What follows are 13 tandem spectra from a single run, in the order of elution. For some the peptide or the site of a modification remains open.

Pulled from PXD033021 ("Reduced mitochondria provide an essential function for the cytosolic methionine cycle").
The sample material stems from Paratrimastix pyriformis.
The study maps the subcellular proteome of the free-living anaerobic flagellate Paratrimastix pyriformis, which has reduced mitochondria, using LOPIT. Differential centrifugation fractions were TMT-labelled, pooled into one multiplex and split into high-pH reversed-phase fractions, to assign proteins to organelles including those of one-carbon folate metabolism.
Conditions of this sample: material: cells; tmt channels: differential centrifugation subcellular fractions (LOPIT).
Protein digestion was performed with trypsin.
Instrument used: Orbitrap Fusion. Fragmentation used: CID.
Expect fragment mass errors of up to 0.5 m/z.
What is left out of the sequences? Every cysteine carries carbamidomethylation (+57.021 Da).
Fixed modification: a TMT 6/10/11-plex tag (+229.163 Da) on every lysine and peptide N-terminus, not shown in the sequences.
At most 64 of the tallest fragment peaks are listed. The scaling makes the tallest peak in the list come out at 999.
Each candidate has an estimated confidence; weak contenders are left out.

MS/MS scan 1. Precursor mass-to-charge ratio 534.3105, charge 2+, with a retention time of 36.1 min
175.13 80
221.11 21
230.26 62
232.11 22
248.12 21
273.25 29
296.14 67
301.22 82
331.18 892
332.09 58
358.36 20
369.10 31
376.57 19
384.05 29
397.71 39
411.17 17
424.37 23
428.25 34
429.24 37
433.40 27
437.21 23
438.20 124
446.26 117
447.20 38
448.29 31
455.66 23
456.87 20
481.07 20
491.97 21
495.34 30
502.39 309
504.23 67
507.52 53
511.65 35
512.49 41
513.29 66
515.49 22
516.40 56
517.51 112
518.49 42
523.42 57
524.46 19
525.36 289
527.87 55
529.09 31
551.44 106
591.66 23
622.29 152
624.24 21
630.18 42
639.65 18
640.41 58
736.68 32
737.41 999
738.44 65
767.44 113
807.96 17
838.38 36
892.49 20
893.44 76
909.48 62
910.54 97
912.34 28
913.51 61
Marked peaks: y1 175.13, a1 273.25, b1 301.22, y3 331.18, y4-H2O 428.25, y4-NH3 429.24, b2 438.20, y4 446.26, y4 iso1 447.20, a3 523.42, p-H2O 2+ 525.36, b3 551.44, b4 622.29, b5 737.41, b5 iso1 738.44, y7 767.44, b7 893.44
Best candidate: AHIAN(+0.98)GVR
Estimated probability: 99%
From protein: C3H1-type domain-containing protein (PAPYR_428, A0ABQ8UVP3)

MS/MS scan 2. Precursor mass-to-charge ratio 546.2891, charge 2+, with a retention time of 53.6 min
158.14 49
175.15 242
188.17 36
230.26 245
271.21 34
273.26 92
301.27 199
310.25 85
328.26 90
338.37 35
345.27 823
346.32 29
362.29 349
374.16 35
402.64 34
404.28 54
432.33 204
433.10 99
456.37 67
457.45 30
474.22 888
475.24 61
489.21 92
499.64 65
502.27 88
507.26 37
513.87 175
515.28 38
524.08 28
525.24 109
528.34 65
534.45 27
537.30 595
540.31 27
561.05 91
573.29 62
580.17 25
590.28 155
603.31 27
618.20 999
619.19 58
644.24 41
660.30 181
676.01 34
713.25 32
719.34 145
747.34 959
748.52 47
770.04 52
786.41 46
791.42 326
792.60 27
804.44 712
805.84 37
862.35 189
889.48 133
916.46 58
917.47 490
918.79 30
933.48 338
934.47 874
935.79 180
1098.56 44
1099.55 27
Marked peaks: y1-NH3 158.14, y1 175.15, y2-NH3 271.21, a1 273.26, b1 301.27, y3-NH3 328.26, y3 345.27, a2 404.28, b2 432.33, y4-H2O 456.37, y4 474.22, y4 iso1 475.24, b3 489.21, p-H2O 2+ 537.30, y5 603.31, b4 618.20, b4 iso1 619.19, y6 660.30, b5 747.34, b5 iso1 748.52, b6-H2O 786.41, y7 791.42, y7 iso1 792.60, b6 804.44, a7 889.48, b7 917.47
Best candidate: AMGEEGLR
Estimated probability: 99%
Specificity: one end was not made by the enzyme

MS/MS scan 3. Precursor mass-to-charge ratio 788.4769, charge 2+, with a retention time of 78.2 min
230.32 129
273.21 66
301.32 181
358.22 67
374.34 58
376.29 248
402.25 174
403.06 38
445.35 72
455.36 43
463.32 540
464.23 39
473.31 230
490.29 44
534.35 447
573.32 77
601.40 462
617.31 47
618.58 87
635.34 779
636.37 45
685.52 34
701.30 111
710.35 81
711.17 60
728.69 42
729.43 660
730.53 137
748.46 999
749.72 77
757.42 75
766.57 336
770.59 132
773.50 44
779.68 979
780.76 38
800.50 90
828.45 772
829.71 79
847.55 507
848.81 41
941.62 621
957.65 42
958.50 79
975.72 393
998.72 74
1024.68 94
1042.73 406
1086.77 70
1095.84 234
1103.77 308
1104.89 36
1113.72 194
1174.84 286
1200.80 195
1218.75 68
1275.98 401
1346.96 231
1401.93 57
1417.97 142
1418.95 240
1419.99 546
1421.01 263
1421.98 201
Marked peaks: a1 273.21, b1 301.32, y1-H2O 358.22, a2 374.34, y1 376.29, b2 402.25, b2 iso1 403.06, b3-H2O 455.36, y2 463.32, y2 iso1 464.23, b3 473.31, y3 534.35, a4 573.32, b4 601.40, y4-H2O 617.31, y4 635.34, y4 iso1 636.37, b5 729.43, y5 748.46, p-H2O 2+ 779.68, a6 800.50, b6 828.45, y6 847.55, b7 941.62, y7-H2O 957.65, y7-NH3 958.50, y7 975.72, b8-H2O 1024.68, b8 1042.73, y8-NH3 1086.77, y8 1103.77, y8 iso1 1104.89, b9 1113.72, y9 1174.84, b10 1200.80
Best candidate: ATAQQVLTASK
Estimated probability: 99%
From protein: Eukaryotic translation initiation factor 5 (PAPYR_3947, A0ABQ8UN48)

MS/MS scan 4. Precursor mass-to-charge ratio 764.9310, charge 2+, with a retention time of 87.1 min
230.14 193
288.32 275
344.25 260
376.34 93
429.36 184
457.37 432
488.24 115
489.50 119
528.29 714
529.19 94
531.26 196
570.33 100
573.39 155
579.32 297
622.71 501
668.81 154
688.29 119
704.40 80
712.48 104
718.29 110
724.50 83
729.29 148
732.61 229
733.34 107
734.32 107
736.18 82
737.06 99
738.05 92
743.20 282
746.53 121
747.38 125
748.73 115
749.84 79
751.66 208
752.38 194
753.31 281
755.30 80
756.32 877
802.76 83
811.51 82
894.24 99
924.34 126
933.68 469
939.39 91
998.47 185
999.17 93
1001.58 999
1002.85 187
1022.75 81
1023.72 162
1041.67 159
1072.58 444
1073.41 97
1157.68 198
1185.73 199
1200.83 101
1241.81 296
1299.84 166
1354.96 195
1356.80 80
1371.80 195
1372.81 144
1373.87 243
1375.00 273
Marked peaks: y2 288.32, b1 344.25, a2 429.36, b2 457.37, y4 488.24, b3 528.29, b3 iso1 529.19, b5 712.48, p-H2O 2+ 756.32, b6 811.51, y9 1001.58, b8-H2O 1023.72, b8 1041.67, y10 1072.58, y10 iso1 1073.41, y11 1185.73, b10 1241.81, b11 1354.96
Best candidate: NLAPSVTEAQ(+0.98)LR
Estimated probability: 98%
From protein: Ribosome production factor 1 (PAPYR_6219, A0ABQ8UI52)

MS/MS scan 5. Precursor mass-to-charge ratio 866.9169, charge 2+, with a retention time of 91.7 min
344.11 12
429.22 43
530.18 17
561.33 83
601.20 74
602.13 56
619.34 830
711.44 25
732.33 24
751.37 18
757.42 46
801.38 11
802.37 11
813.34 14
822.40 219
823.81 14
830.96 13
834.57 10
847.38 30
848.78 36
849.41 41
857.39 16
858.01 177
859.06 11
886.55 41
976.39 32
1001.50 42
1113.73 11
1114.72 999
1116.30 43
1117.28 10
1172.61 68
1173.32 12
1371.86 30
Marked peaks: b3 561.33, y6-H2O 601.20, y6 619.34, y7 732.33, b5 757.42, y8 847.38, p-H2O 2+ 858.01, b6 886.55, y9 976.39, b7 1001.50, b8 1114.72, y11 1172.61, b10 1371.86
Best candidate: TTEPVEDIPCGNTA
Estimated probability: 90%
Specificity: one end was not made by the enzyme

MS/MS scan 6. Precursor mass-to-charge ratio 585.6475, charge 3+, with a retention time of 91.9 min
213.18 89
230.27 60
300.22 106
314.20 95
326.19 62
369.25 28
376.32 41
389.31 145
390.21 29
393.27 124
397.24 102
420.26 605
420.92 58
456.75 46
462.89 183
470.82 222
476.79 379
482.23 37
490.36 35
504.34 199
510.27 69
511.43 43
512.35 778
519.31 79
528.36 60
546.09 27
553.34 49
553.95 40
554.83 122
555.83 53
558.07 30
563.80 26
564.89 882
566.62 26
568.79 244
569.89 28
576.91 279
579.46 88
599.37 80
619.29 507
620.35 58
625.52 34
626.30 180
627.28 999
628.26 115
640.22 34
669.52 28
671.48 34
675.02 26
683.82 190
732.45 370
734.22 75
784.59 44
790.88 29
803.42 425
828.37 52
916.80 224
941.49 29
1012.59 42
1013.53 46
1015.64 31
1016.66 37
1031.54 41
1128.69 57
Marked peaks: b3 2+ 314.20, y3 389.31, y3 iso1 390.21, b1 393.27, b5 2+ 420.26, b6 2+ 476.79, b2 490.36, y4 504.34, b7 2+ 512.35, y10 2+ 564.89, b8 2+ 568.79, a3 599.37, y5 619.29, y5 iso1 620.35, b9 2+ 626.30, b3 627.28, b3 iso1 628.26, b10 2+ 683.82, y6 732.45, b12 2+ 790.88, y7 803.42, y9-H2O 1013.53, y9 1031.54, y10 1128.69
Best candidate: YPHPDIAIN(+0.98)DTIR
Estimated probability: 99%
From protein: 40S ribosomal protein S4 (PAPYR_1724, A0ABQ8UVP0)

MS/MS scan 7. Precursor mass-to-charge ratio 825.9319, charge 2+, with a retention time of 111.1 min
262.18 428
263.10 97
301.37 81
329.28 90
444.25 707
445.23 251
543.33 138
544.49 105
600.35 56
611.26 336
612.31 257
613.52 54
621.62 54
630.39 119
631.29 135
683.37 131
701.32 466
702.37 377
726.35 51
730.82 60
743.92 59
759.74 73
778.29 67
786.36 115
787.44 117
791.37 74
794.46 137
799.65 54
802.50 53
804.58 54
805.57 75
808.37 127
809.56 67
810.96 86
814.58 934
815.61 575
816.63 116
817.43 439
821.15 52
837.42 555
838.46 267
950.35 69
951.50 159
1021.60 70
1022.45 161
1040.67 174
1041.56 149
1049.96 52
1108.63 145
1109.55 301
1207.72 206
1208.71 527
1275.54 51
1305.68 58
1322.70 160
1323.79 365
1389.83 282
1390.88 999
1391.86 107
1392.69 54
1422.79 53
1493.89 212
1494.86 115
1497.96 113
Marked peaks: y2 262.18, a1 301.37, b1 329.28, b2 444.25, b2 iso1 445.23, b3 543.33, y5 611.26, b4 630.39, b5-H2O 683.37, b5 701.32, b6 814.58, b6 iso1 815.61, y7 837.42, y7 iso1 838.46, y9 1021.60, b8 1040.67, y10 1108.63, y11 1207.72, y12-NH3 1305.68, y12 1322.70, b11 1389.83
Best candidate: VDVSAIPESFDSR
Estimated probability: 99%
From protein: Cathepsin B (PAPYR_4851, A0ABQ8UJB0); Specificity: one end was not made by the enzyme

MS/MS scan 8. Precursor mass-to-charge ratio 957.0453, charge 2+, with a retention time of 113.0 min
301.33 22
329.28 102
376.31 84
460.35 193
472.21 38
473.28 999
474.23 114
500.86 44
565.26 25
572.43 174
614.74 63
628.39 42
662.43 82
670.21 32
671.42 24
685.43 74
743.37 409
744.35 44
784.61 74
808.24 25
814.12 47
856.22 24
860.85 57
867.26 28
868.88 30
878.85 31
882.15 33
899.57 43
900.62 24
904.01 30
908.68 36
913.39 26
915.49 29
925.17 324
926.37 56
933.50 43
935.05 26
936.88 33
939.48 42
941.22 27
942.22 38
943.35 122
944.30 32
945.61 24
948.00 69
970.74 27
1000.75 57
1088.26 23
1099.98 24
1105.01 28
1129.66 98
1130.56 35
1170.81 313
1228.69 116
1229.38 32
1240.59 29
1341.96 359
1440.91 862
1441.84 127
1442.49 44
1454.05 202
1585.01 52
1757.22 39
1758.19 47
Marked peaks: a1 301.33, b1 329.28, y1 376.31, b2 460.35, y2 473.28, y2 iso1 474.23, y3 572.43, b4 628.39, y4 685.43, b5 743.37, b5 iso1 744.35, y5 784.61, a7 915.49, b7 943.35, b7 iso1 944.30, y7 970.74, b8 1000.75, b9 1129.66, b9 iso1 1130.56, y9 1170.81, b10 1228.69, b11 1341.96, b12 1440.91, b12 iso1 1441.84, y12 1454.05, y13 1585.01
Best candidate: VMPADAQ(+0.98)GEVLVPK
Estimated probability: 99%
From protein: NADPH-dependent oxidoreductase (PAPYR_896, A0ABQ8UXJ1)

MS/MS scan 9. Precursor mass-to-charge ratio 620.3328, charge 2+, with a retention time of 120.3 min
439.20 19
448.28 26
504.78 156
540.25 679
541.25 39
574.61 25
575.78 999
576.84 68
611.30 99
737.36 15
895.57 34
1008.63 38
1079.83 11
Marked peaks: p-H2O 2+ 611.30, b4 737.36, b6 895.57, b7 1008.63, b8 1079.83
Best candidate: YALCSALAAA
Estimated probability: 90%
From protein: 60S ribosomal protein L4-B (PAPYR_3199, A0ABQ8UQ40); Specificity: one end was not made by the enzyme

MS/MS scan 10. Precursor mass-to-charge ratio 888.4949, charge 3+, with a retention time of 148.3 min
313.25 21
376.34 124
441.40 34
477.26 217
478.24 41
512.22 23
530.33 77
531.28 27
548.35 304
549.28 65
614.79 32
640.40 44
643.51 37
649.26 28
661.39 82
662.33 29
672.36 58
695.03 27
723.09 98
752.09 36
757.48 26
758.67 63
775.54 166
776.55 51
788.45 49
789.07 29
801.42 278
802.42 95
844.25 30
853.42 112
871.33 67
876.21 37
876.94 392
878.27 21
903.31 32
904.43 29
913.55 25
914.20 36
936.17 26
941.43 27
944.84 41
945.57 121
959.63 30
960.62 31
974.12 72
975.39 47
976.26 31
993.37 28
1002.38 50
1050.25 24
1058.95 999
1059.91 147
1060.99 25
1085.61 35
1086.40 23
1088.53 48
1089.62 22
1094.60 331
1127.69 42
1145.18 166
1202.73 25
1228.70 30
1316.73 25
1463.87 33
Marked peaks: y1 376.34, y2 477.26, y2 iso1 478.24, y3-H2O 530.33, y3 548.35, y3 iso1 549.28, b10 2+ 614.79, y4-H2O 643.51, b11-H2O 2+ 649.26, y4 661.39, y4 iso1 662.33, b5 672.36, b12-H2O 2+ 723.09, y5-H2O 757.48, y5 775.54, y5 iso1 776.55, b13 2+ 788.45, b6 801.42, b6 iso1 802.42, b14 2+ 853.42, y7 959.63, b18 2+ 1058.95, b9 1127.69, b10 1228.70
Best candidate: GNTGLEPTQTSFLQ(+0.98)ALNIATK
Estimated probability: 95%
From protein: 60S acidic ribosomal protein P0 (PAPYR_723, A0ABQ8UW67)

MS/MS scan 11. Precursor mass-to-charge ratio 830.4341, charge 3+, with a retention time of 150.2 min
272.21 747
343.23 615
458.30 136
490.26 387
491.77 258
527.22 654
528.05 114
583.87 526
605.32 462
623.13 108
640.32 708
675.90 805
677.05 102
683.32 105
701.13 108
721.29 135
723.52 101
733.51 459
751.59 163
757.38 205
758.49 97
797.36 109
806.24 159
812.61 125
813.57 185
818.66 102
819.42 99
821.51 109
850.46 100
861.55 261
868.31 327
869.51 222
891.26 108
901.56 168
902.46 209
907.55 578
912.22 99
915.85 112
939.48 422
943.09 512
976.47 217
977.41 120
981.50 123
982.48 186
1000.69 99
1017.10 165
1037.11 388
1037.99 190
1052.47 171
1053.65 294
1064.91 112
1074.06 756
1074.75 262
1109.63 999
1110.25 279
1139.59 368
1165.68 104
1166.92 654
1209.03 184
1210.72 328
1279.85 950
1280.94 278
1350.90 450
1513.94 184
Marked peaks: y2 272.21, y3 or b1 343.23, b2 458.30, y4 490.26, y5 605.32, b10 2+ 640.32, b11 2+ 675.90, b4 683.32, b5-NH3 723.52, y7 733.51, b12 2+ 757.38, b13-H2O 2+ 806.24, y8 861.55, b15 2+ 907.55, b16 2+ 943.09, y9 976.47, y9 iso1 977.41, b7 982.48, b17 2+ 1000.69, b8 1053.65, y20 2+ or b18 2+ 1074.06, b19 2+ 1109.63, y10 1139.59, b9 1166.92, y11 1210.72, b10 1279.85, b10 iso1 1280.94, b11 1350.90, b12 1513.94
Best candidate: IDPQGQ(+0.98)IALLAYDQGADFAPR
Estimated probability: 75%
Close rivals: IDPQ(+0.98)GQIALLAYDQGADFAPR - 20%
From protein: Uncharacterized protein (PAPYR_6508, A0ABQ8UHC5)

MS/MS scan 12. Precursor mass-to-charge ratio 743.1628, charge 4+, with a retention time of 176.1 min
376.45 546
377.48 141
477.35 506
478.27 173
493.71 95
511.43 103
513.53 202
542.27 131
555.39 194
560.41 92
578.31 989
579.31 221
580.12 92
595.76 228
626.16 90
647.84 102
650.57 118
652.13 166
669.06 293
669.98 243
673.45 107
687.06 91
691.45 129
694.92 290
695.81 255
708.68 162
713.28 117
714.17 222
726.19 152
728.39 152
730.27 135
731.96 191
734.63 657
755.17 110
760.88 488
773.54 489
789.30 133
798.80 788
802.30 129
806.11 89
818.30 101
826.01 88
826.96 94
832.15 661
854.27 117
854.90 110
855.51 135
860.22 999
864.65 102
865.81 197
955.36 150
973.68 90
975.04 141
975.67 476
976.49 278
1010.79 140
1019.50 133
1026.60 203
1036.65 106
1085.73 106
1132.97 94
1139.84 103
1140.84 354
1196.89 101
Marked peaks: y1 376.45, y1 iso1 377.48, y2 477.35, y2 iso1 478.27, y7 2+ 511.43, y3-H2O 560.41, y3 578.31, y3 iso1 579.31, y4-H2O 673.45, y4 691.45, y12 2+ 826.96, b15 2+ 975.04, b8 1026.60, b19 2+ 1196.89
Best candidate: VLVN(+0.98)GVDVYQNLYQLSQDITTK
Estimated probability: 70%

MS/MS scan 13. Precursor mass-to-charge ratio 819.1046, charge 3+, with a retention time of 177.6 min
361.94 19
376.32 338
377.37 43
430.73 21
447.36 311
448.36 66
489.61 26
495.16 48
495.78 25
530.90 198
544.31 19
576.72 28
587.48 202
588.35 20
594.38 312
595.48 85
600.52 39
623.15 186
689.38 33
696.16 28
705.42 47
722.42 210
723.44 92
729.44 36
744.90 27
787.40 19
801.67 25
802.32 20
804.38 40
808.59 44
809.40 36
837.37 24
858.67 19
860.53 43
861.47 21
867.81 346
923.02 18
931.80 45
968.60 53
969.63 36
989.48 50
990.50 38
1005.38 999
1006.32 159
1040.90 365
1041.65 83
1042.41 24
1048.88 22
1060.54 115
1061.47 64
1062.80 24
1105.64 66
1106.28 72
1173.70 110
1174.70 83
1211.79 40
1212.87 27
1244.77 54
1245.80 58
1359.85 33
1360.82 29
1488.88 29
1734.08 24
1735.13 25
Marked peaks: y1 376.32, y1 iso1 377.37, y2 447.36, y2 iso1 448.36, b7 2+ 530.90, b8 2+ 587.48, y3 594.38, y3 iso1 595.48, b3 600.52, b9 2+ 623.15, y10-H2O 2+ 689.38, y4-NH3 705.42, y4 722.42, y4 iso1 723.44, b4 729.44, b5 860.53, b5 iso1 861.47, b13 2+ 867.81, y6 968.60, y6 iso1 969.63, b6 989.48, b6 iso1 990.50, b15 2+ 1005.38, b16 2+ 1040.90, b7 1060.54, b7 iso1 1061.47, b8 1173.70, b8 iso1 1174.70, y8 1211.79, y8 iso1 1212.87, b9 1244.77
Best candidate: QLEEMQ(+0.98)ALADQFVQFAK
Estimated probability: 95%
From protein: PUB domain-containing protein (PAPYR_6778, A0ABQ8UED5)